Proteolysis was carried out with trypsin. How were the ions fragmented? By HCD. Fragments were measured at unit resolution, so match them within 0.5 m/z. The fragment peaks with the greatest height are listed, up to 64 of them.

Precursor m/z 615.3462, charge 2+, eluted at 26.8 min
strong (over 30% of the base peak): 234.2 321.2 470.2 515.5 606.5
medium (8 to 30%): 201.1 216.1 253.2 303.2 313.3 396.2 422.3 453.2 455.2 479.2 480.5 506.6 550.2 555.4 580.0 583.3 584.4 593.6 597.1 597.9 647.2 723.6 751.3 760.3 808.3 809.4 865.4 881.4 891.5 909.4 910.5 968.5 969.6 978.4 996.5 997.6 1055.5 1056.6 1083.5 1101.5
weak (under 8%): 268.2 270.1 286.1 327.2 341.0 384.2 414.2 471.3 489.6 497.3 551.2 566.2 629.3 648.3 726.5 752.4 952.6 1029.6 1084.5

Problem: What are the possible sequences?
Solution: AELRLPAGTSSK
Certainty: 99%
Other possibilities: none

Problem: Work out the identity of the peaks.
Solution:
ion	m/z
b2	201.1
y2-H2O	216.1
y2	234.2
a3	286.1
y3	321.2
y4	422.3
b4-NH3	453.2
b9++	455.2
b4	470.2
b4 13C	471.3
y5	479.2
y10++	515.5
y6	550.2
a5	555.4
b5-NH3	566.2
y11++	580.0
b5	583.3
prec-H2O++	606.5
y7-H2O	629.3
y7	647.2
y7 13C	648.3
b7	751.3
b7 13C	752.4
y8	760.3
b8	808.3
b8 13C	809.4
b9-H2O	891.5
b9	909.4
b9 13C	910.5
a10	968.5
b10-H2O	978.4
b10	996.5
b10 13C	997.6
y10	1029.6
a11	1055.5
b11	1083.5
b11 13C	1084.5

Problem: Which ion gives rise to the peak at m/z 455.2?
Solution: At m/z 455.2: b9++, corresponding to the first 9 residues (AELRLPAGT), charge 2+.

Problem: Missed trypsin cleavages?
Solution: Count: 1. Location: after R4.

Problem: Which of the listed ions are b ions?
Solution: b2, b4, b5, b7, b8, b9, b10 and b11.